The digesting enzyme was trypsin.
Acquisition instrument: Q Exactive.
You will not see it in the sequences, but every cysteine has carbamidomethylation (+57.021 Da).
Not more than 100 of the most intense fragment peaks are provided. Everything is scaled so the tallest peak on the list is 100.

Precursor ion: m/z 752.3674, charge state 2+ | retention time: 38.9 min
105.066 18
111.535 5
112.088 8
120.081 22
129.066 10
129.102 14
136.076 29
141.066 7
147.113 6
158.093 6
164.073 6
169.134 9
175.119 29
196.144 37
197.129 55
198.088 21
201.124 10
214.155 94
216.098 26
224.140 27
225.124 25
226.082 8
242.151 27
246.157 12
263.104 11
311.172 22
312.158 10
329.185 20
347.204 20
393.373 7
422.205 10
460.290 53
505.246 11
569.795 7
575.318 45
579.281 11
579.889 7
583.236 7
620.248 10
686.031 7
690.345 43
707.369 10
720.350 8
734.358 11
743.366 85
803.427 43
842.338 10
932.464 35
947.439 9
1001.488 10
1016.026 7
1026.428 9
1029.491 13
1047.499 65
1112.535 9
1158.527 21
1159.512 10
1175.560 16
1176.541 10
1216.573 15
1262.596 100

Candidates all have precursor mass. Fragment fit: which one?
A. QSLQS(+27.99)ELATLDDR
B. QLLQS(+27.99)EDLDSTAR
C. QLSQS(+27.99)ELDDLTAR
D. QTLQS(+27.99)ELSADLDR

C. Matched b and y ions per candidate: 8 for A, 5 for B, 13 for C and 1 for D.

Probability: 0.90
Matched peaks: 112.088 imm R-NH3, 158.093 y1-NH3, 175.119 y1, 198.088 int. SQ-H2O, 201.124 int. LS, 214.155 a2, 216.098 int. SQ, 224.140 b2-H2O, 225.124 b2-NH3, 242.151 b2, 246.157 y2, 311.172 b3-H2O, 312.158 b3-NH3, 329.185 b3, 347.204 y3, 460.290 y4, 575.318 y5, 579.281 y10-H2O++, 690.345 y6, 743.366 precursor-H2O++, 803.427 y7, 932.464 y8, 1029.491 y9-H2O, 1047.499 y9, 1158.527 y10-NH3, 1175.560 y10, 1262.596 y11